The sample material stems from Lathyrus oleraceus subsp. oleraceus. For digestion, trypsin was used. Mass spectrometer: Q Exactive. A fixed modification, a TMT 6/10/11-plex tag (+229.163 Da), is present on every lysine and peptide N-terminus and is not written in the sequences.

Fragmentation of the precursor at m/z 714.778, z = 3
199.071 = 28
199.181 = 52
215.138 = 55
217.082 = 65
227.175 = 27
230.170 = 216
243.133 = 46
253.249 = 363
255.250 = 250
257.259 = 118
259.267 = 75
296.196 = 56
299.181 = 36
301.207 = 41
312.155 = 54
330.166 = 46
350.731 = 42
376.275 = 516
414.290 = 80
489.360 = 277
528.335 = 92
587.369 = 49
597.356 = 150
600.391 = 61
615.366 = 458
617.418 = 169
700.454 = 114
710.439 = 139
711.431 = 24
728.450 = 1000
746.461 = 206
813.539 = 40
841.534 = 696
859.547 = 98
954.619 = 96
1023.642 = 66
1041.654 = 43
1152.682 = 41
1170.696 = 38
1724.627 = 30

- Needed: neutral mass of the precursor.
  It is 2141.312 Da, since (m/z − 1.00728) × 3 gives that value.

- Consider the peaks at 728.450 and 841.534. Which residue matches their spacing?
  The separation is 113.084, consistent with leucine or isoleucine (L/I) at residue mass 113.084.

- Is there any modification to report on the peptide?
  No, none.

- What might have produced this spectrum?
  AINSLLLSELLEQLK
Match probability: 99%

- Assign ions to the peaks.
  int. SE-H2O 199.07, int. LL-CO 199.18, int. EL-CO 215.14, int. SE 217.08, int. LL 227.18, whole tag 230.17, int. EL 243.13, b1 301.21, int. LSE-H2O 312.16, int. LSE 330.17, y1 376.28, b2 414.29, y2 489.36, b3 528.34, a4 587.37, b4-H2O 597.36, y3-NH3 600.39, b4 615.37, y3 617.42, a5 700.45, b5-H2O 710.44, b5 728.45, y4 746.46, a6 813.54, b6 841.53, y5 859.55, b7 954.62, b8-H2O 1023.64, b8 1041.65, b9-H2O 1152.68, b9 1170.70

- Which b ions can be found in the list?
  b1, b2, b3, b4, b5, b6, b7, b8 and b9.

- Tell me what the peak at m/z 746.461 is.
  The peak at m/z 746.461 is assigned to y4, which represents the last 4 residues (EQLK), charge 1+.

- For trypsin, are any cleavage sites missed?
  Missed sites: 0.

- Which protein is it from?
  Auxin transport protein BIG (KIW84_036161, A0A9D4Y3L3, Pisum sativum), residues 2721 to 2735.